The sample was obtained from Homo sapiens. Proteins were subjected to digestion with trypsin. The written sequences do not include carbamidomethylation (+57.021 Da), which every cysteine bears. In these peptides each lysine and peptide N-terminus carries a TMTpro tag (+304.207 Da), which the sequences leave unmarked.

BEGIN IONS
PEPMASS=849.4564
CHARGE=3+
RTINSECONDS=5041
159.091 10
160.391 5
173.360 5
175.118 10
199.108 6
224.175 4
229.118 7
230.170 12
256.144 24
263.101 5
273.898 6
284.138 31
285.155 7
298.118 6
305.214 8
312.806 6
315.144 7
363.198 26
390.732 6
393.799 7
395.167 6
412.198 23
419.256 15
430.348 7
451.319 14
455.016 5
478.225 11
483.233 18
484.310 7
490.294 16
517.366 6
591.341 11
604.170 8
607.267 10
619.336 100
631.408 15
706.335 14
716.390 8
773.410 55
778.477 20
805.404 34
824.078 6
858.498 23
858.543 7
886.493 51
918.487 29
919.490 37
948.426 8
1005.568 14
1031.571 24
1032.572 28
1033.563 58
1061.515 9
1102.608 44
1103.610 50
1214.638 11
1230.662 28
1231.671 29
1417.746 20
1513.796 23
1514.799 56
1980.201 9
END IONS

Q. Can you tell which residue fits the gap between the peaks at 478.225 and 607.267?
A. The separation is 129.042, consistent with glutamate (E) at residue mass 129.043.

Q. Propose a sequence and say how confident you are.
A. NAEPGLFPWQALIVVEDTSR, high, 99%

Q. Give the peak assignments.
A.
y1 175.12
y3 363.20
y4 478.23
y5 607.27
y6 706.34
y7 805.40
y8 918.49
y9 1031.57
y10 1102.61
y11 1230.66
y13 1513.80
b1 419.26
b2 490.29
b3 619.34
b4 716.39
b5 773.41
b6 886.49
b7 1033.56
a3 591.34
a6 858.50
a7 1005.57
int(VE) 229.12
int(PW-CO) 256.14
int(PW) 284.14
int(WQ) 315.14
int(PWQ) 412.20
int(PWQA) 483.23
Imm-W 159.09
intact tag 305.21
y9 M+1 1032.57
y10 M+1 1103.61
y11 M+1 1231.67

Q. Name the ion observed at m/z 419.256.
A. The ion at m/z 419.256 is b1, corresponding to the first residue (N), charge 1+.

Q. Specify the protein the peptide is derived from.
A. Isoform 2 of Mannan-binding lectin serine protease 1 (MASP1, P48740-2), residues 455 to 474.

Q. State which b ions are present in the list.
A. b1, b2, b3, b4, b5, b6 and b7.

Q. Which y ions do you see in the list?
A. y1, y3, y4, y5, y6, y7, y8, y9, y10, y11 and y13.